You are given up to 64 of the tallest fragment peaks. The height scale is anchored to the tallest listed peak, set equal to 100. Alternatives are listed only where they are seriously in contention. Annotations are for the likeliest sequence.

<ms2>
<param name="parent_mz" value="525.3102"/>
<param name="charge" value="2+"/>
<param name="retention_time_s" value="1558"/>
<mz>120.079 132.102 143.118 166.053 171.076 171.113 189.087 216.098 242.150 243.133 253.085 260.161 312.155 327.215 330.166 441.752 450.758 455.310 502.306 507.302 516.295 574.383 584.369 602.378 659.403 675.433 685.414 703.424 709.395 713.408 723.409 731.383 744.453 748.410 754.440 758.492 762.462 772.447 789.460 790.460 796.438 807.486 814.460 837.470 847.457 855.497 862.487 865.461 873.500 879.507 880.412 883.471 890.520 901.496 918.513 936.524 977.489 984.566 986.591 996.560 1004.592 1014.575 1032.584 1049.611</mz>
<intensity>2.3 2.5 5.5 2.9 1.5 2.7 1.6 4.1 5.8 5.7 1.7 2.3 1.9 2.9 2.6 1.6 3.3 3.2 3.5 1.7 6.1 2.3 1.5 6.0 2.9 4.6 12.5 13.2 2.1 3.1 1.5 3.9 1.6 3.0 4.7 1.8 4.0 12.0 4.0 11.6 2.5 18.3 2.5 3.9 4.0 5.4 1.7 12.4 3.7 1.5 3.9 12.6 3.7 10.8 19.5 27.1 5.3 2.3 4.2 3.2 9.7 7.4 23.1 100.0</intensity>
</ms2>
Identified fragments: y1+ = 132.102, y2+ = 260.161, y6+ = 723.409, y7+ = 879.507, b2+ = 171.113, b3+ = 327.215, b4+ = 455.310, b5+ = 602.378, b6+ = 703.424, b7+ = 790.460, b8+ = 918.513, y2-H2O+ = 242.150, y2-NH3+ = 243.133, y3-NH3+ = 330.166, y7-NH3+ = 862.487, b5-H2O+ = 584.369, b6-H2O+ = 685.414, b7-H2O+ = 772.447, b8-NH3+ = 901.496, b8-H2O++ = 450.758, a2+ = 143.118, a5+ = 574.383, a6+ = 675.433, a7+ = 762.462, a8+ = 890.520, parent+ = 1049.611, immonium F = 120.079
Sequences that fit:
  AVRKFTSQL 0.99
Modified residues: none
Molecular formula: C47H80N14O13
Calculated monoisotopic mass: 1048.6029 Da
Share of listed intensity explained: 54%
Bond coverage: 7 of 8
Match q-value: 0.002
Taxon: Homo sapiens
Precursor neutral mass: 1048.606 Da
Order not fixed by the main ion series: A1-V2

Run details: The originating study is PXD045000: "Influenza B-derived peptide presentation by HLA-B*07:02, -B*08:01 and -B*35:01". Source organism: Homo sapiens. Sample details: strain: C1R.B*07:02; material: B-lymphoblastoid cells; genotype: transfected with HLA-B*07:02; treatment: uninfected; extract: HLA class I peptides immunopurified with W6/32 antibody; fraction: pool 4. The experiment did not involve protease digestion of the sample. Mass spectrometer used: Q Exactive.